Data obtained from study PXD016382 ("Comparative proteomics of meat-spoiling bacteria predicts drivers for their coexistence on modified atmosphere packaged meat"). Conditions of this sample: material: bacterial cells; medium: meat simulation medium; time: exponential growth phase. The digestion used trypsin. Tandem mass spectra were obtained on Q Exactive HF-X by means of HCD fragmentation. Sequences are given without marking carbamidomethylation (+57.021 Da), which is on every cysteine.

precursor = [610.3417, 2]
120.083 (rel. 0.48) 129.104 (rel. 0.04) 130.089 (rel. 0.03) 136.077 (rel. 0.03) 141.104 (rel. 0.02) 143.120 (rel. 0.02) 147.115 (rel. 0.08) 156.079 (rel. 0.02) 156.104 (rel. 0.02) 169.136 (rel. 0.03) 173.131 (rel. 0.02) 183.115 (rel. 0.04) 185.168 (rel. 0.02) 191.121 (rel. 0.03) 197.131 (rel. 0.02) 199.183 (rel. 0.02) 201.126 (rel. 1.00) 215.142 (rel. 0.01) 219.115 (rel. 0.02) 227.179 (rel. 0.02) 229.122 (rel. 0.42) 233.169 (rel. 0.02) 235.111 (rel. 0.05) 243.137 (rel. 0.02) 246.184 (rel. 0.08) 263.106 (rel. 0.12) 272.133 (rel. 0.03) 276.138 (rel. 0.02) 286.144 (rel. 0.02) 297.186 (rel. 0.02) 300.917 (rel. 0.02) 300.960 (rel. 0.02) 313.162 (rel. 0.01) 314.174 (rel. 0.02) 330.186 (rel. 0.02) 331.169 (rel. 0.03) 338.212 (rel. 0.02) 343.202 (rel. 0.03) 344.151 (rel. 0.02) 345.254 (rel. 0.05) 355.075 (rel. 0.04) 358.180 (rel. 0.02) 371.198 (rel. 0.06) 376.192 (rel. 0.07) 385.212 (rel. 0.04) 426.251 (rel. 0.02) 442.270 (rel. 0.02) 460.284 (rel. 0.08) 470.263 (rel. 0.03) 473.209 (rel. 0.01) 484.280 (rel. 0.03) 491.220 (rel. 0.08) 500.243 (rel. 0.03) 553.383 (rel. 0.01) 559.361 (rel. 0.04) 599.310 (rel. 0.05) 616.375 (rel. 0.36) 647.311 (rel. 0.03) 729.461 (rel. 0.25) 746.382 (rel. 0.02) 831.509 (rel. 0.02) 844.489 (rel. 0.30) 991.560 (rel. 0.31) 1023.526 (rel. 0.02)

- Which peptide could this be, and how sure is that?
  DLFDLGVDVVK (prob. 99%)

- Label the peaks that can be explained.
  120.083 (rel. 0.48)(imm F) 129.104 (rel. 0.04)(y1-H2O) 130.089 (rel. 0.03)(y1-NH3) 136.077 (rel. 0.03)(unknown) 141.104 (rel. 0.02)(unknown) 143.120 (rel. 0.02)(unknown) 147.115 (rel. 0.08)(y1) 156.079 (rel. 0.02)(unknown) 156.104 (rel. 0.02)(unknown) 169.136 (rel. 0.03)(unknown) 173.131 (rel. 0.02)(unknown) 183.115 (rel. 0.04)(unknown) 185.168 (rel. 0.02)(unknown) 191.121 (rel. 0.03)(unknown) 197.131 (rel. 0.02)(unknown) 199.183 (rel. 0.02)(unknown) 201.126 (rel. 1.00)(a2) 215.142 (rel. 0.01)(unknown) 219.115 (rel. 0.02)(unknown) 227.179 (rel. 0.02)(unknown) 229.122 (rel. 0.42)(b2) 233.169 (rel. 0.02)(unknown) 235.111 (rel. 0.05)(int. FD-CO) 243.137 (rel. 0.02)(unknown) 246.184 (rel. 0.08)(y2) 263.106 (rel. 0.12)(int. FD) 272.133 (rel. 0.03)(unknown) 276.138 (rel. 0.02)(unknown) 286.144 (rel. 0.02)(int. DLG) 297.186 (rel. 0.02)(unknown) 300.917 (rel. 0.02)(unknown) 300.960 (rel. 0.02)(unknown) 313.162 (rel. 0.01)(unknown) 314.174 (rel. 0.02)(int. VDV) 330.186 (rel. 0.02)(unknown) 331.169 (rel. 0.03)(unknown) 338.212 (rel. 0.02)(unknown) 343.202 (rel. 0.03)(unknown) 344.151 (rel. 0.02)(unknown) 345.254 (rel. 0.05)(y3) 355.075 (rel. 0.04)(unknown) 358.180 (rel. 0.02)(b3-H2O) 371.198 (rel. 0.06)(int. GVDV) 376.192 (rel. 0.07)(b3) 385.212 (rel. 0.04)(int. DLGV) 426.251 (rel. 0.02)(unknown) 442.270 (rel. 0.02)(y4-H2O) 460.284 (rel. 0.08)(y4) 470.263 (rel. 0.03)(unknown) 473.209 (rel. 0.01)(b4-H2O) 484.280 (rel. 0.03)(unknown) 491.220 (rel. 0.08)(b4) 500.243 (rel. 0.03)(unknown) 553.383 (rel. 0.01)(unknown) 559.361 (rel. 0.04)(unknown) 599.310 (rel. 0.05)(unknown) 616.375 (rel. 0.36)(y6) 647.311 (rel. 0.03)(unknown) 729.461 (rel. 0.25)(y7) 746.382 (rel. 0.02)(unknown) 831.509 (rel. 0.02)(unknown) 844.489 (rel. 0.30)(y8) 991.560 (rel. 0.31)(y9) 1023.526 (rel. 0.02)(unknown)

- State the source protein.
  Inosine-5'-monophosphate dehydrogenase (guaB, A0A1D2KFH5, Brochothrix thermosphacta), residues 289 to 299.

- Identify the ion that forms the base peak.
  Identity of m/z 201.126: a2 - the first 2 residues (DL), charge 1+, minus CO.